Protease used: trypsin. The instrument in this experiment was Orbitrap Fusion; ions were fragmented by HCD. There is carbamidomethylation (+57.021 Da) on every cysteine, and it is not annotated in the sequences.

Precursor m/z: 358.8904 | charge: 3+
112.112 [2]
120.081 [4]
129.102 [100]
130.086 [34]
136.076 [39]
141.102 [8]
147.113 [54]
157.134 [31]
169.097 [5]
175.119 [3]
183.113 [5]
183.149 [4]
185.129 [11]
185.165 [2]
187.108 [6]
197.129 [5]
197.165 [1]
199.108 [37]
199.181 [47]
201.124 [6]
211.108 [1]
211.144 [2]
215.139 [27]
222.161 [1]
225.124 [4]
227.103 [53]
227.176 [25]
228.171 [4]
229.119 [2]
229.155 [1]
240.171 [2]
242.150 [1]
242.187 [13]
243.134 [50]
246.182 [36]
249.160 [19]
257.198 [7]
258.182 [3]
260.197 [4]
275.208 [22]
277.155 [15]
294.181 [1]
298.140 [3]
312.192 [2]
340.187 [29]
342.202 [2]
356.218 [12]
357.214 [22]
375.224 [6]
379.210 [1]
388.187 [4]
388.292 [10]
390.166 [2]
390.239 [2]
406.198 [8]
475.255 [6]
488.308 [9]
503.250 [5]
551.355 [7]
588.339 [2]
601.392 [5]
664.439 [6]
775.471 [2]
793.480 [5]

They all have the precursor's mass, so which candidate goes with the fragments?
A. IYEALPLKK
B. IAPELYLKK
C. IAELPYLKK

IAPELYLKK (B).

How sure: secure, 99%
Peaks accounted for: y1 at 147.11; y2 at 275.21; y3 at 388.29; y4 at 551.36; y5 at 664.44; y6 at 793.48; b2 at 185.13; y1-H2O at 129.10; y1-NH3 at 130.09; y2-H2O at 257.20; y2-NH3 at 258.18; y6-H2O at 775.47; a2 at 157.13; int. APE at 298.14; int. PEL at 340.19; int. ELY-H2O at 388.19; int. LYL at 390.24; int. ELY at 406.20; int. PELY at 503.25; Y immonium at 136.08